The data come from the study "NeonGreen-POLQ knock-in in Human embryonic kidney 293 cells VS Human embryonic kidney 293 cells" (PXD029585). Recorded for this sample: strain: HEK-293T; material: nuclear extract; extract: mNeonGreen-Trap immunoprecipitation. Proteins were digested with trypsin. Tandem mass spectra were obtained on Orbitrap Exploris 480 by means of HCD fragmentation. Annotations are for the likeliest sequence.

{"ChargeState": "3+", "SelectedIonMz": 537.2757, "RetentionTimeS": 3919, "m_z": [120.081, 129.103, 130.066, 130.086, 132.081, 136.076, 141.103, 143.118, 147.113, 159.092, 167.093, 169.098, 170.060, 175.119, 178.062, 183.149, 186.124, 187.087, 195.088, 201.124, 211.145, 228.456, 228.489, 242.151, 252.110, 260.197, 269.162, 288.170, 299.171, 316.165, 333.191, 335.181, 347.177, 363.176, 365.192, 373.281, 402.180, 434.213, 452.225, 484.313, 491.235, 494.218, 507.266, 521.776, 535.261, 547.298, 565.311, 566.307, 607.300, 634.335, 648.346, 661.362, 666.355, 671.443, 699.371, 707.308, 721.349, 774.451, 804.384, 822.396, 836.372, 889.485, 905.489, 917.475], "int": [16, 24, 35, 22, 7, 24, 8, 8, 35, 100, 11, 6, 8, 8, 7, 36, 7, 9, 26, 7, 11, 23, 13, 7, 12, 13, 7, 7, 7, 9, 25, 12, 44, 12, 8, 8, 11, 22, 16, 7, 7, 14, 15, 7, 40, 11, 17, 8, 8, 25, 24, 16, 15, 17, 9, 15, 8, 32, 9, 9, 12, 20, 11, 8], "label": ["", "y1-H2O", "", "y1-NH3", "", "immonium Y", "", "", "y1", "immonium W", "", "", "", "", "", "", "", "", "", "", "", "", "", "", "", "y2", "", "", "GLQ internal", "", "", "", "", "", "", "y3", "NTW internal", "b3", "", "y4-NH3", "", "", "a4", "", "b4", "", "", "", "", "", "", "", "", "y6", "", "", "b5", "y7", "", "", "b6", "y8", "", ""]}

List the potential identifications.
* YRNTWDCGLQILK: 0.99
Probable co-eluting peptide: GHGLSITPLPAGHMIGGTIWK, 4+, precursor 536.54. Ions: b2 195.088, b3 252.110, y2 333.191, b4 365.192, b5 452.225, b6 565.311, y6 661.362, b7 666.355, y8 905.489